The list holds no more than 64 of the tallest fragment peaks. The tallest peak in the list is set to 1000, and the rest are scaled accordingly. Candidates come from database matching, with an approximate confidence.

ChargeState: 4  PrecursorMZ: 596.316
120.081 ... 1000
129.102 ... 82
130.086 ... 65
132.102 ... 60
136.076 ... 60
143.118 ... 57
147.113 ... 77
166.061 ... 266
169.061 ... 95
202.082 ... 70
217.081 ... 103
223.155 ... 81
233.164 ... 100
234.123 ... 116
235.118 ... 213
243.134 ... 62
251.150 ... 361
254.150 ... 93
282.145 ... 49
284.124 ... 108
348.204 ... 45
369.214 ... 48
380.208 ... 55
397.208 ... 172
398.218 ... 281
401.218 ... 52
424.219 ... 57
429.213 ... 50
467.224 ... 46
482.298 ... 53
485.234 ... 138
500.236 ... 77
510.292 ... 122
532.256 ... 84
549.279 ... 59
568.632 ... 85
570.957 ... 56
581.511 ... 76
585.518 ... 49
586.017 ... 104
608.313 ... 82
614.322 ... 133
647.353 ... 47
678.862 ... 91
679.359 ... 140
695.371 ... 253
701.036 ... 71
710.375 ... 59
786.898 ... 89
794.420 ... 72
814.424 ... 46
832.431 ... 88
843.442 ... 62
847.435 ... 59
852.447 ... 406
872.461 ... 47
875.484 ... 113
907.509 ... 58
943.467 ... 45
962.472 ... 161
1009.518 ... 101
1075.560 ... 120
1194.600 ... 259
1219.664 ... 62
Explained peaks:
m/z 132.102: y1
m/z 485.234: y4
m/z 695.371: y6
m/z 832.431: y7
m/z 549.279: y9²⁺
m/z 1194.600: y10
m/z 852.447: y15²⁺
m/z 568.632: y15³⁺
m/z 614.322: y16³⁺
m/z 701.036: y18³⁺
m/z 169.061: b2
m/z 282.145: b3
m/z 429.213: b4
m/z 679.359: b6
m/z 962.472: b9
m/z 1075.560: b10
m/z 243.134: y2-H2O
m/z 467.224: y4-H2O
m/z 814.424: y7-H2O
m/z 943.467: y8-NH3
m/z 843.442: y15-H2O²⁺
m/z 1009.518: b18-NH3²⁺
m/z 254.150: a3
m/z 401.218: a4
m/z 217.081: internal SE
m/z 223.155: internal IH-CO
m/z 235.118: internal HP
m/z 251.150: internal IH
m/z 284.124: internal PGE
m/z 348.204: internal IHP
m/z 397.208: internal PGEL
m/z 398.218: internal FIH
m/z 500.236: internal PHQH
m/z 510.292: internal PGELL
m/z 710.375: internal PHQHPI
m/z 120.081: Imm-F
Candidates:
  (pyro)-EGLFIHPGELLPHQHPIHSEL | leaning, 65%
Observed mass: 2381.235 Da

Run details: The sample was obtained from Trichoplusia ni. Experimental condition: strain: High Five cells; material: purified recombinant human UBR4/KCMF1/CALM1 complex with copurified insect proteins; extract: HisTrap affinity and size-exclusion purification. Digestion protease: trypsin. Instrument and fragmentation method: Orbitrap Exploris 480, HCD.